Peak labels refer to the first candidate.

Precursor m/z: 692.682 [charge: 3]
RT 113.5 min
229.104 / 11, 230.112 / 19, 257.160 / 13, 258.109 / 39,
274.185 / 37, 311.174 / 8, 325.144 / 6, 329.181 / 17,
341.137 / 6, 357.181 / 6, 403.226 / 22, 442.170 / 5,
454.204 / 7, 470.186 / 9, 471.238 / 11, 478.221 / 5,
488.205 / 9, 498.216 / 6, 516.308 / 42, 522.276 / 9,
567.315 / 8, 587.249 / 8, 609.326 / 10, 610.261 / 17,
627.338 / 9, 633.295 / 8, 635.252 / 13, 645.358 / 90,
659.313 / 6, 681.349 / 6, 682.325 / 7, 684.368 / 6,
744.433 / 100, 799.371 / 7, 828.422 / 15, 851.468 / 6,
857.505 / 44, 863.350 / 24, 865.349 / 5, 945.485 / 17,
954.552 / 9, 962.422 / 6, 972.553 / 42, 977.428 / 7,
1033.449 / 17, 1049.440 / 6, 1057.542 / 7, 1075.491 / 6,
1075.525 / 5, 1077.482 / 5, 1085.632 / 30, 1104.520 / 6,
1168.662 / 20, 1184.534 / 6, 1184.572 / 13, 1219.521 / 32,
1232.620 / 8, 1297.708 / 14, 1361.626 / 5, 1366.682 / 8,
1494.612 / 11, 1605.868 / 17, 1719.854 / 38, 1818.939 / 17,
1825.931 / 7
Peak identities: 274.185 = y2, 403.226 = y3, 516.308 = y4, 645.358 = y5, 744.433 = y6, 857.505 = y7, 972.553 = y8, 1085.632 = y9, 681.349 = y11 2+, 1719.854 = y14, 1818.939 = y15, 945.485 = y16 2+, 258.109 = b3, 357.181 = b4, 1219.521 = b11, 610.261 = b11 2+, 257.160 = y2-NH3, 627.338 = y5-H2O, 1168.662 = y10-CH4SO, 1297.708 = y11-CH4SO, 230.112 = a3, 329.181 = a4
Candidate sequences: {"ADAVDDKEM[Oxidation]LDLVELEVR": "99%"}
PTMs: oxidation on M9
Elemental formula: C87H146N22O34S
Bond coverage: 12 of 17
From protein: Elongation factor Tu (LOC108704215, A0A8J1LYE7)
Position in protein: 183-200
Protein's organism: Xenopus laevis
Order not shown by the fragments: A1-D2, D5-K7, E8-M9, V17-R18

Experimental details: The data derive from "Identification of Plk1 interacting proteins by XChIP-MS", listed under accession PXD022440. The sample was sourced from Xenopus laevis. The sample: material: chromatin immunoprecipitate from sperm nuclei replicated in egg extract; extract: formaldehyde cross-linked chromatin immunoprecipitation, in-gel tryptic digest. Peptides were produced with trypsin as the protease. Acquisition instrument: TripleTOF 4600.